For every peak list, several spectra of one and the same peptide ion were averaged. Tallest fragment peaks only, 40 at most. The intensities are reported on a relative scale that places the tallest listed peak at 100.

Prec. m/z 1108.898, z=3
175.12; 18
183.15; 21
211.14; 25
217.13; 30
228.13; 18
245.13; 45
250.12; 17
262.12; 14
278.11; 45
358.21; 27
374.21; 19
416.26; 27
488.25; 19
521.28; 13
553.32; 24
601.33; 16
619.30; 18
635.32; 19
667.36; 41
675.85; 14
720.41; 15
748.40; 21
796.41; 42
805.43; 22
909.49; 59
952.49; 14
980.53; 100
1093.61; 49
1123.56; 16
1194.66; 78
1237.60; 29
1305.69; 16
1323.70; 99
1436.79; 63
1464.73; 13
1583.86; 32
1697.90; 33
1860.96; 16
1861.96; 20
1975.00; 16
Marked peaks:
mz,ion
175.12,y1 +R
416.26,y4 +GLA
553.32,y5 +H
667.36,y6 +N
796.41,y7 +E
909.49,y8 +L
980.53,y9 +A
1093.61,y10 +L
1194.66,y11 +T
1323.70,y12 +E
1436.79,y13 +L
1583.86,y14 +F
1697.90,y15 +N
1860.96,y16 +Y
1975.00,y17 +N
245.13,b2 +FP
358.21,b3 +L
521.28,b4 +Y
635.32,b5 +N
748.40,b6 +L
805.43,b7 +G
952.49,b8 +F
1123.56,b10 +GN
1237.60,b11 +N
1464.73,b13 +LN
1305.69,y12-H2O
217.13,a2
720.41,a6
183.15,int(PL-CO)
211.14,int(PL)
228.13,int(NL)
250.12,int(YN-CO)
262.12,int(NF)
278.11,int(YN)
374.21,int(PLY)
488.25,int(PLYN)
601.33,int(PLYNL)
1861.96,y16 isotope
Top hit: FPLYNLGFGNNLNYNFLETLALENHGLAR (high) or PFLYNLGFGNNLNYNFLETLALENHGLAR (very low)
Mods: none | Calculated mass: 3323.6727 Da | Intensity explained: 97% | Cleavages seen: 24 of 28 | Protein: Inter-alpha-trypsin inhibitor heavy chain H3 (Itih3, Q61704) | Position in protein: 420-448 | Species: Mus musculus | Order not shown by the fragments: F1-P2, G9-N10, G26-A28

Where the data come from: Sampled organism(s): Mus musculus. Peptide fragmentation: HCD.